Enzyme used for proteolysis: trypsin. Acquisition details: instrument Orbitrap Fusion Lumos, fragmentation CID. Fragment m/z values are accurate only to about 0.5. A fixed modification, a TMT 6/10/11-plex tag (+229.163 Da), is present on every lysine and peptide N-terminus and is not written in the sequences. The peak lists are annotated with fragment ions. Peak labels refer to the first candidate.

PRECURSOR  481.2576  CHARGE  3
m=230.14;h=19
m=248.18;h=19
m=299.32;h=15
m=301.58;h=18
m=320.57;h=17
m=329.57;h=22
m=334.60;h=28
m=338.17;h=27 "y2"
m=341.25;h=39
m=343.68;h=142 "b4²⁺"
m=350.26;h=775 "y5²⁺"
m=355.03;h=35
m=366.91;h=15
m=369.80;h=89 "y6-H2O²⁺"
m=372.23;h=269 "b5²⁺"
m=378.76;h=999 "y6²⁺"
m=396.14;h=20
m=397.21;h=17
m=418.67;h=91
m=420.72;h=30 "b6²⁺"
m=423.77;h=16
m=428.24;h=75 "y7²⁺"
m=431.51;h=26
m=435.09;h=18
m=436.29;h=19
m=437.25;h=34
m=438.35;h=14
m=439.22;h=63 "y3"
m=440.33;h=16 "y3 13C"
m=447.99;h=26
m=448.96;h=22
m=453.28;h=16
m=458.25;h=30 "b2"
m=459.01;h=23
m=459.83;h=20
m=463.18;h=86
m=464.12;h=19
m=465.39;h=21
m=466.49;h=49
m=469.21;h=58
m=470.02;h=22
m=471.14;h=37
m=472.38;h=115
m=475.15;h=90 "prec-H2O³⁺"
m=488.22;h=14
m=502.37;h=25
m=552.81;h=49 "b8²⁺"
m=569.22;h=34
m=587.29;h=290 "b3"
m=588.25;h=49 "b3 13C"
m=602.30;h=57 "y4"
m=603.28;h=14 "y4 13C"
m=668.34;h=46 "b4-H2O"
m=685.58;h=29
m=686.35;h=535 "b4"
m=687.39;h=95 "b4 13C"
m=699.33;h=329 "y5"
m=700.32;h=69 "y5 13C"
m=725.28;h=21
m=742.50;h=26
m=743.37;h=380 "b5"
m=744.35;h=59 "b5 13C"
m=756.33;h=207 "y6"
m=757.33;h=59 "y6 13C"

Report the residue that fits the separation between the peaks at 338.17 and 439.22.
The gap is 101.05, which matches threonine (T), residue mass 101.05.

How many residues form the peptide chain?
Its length is 10 residues.

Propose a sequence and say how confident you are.
VEEVGPYTYR - 99%

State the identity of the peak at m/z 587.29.
m/z 587.29 is b3: the first 3 residues (VEE), charge 1+.